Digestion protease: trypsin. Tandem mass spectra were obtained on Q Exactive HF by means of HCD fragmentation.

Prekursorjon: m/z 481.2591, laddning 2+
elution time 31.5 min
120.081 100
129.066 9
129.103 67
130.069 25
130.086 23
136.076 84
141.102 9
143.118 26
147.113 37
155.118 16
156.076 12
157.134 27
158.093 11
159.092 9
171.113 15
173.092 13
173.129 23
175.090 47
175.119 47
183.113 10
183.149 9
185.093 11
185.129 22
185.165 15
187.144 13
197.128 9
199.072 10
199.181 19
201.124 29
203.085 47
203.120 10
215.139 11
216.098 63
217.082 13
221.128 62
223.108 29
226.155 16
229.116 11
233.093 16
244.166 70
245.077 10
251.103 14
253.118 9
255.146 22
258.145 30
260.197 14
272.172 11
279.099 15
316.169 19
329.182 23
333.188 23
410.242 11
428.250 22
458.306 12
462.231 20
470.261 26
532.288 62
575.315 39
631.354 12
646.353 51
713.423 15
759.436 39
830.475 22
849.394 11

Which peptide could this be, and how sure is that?
  MALALESAR - near certain

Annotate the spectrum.
646.353	y6
175.090	a2
175.119	y1
203.085	b2
575.315	y5
759.436	y7
223.108	y4-NH3++
333.188	y3
830.475	y8
462.231	y4
316.169	b3
158.093	y1-NH3

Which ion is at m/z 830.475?
mz=830.475; ion=y8; description=the last 8 residues (ALALESAR), charge 1+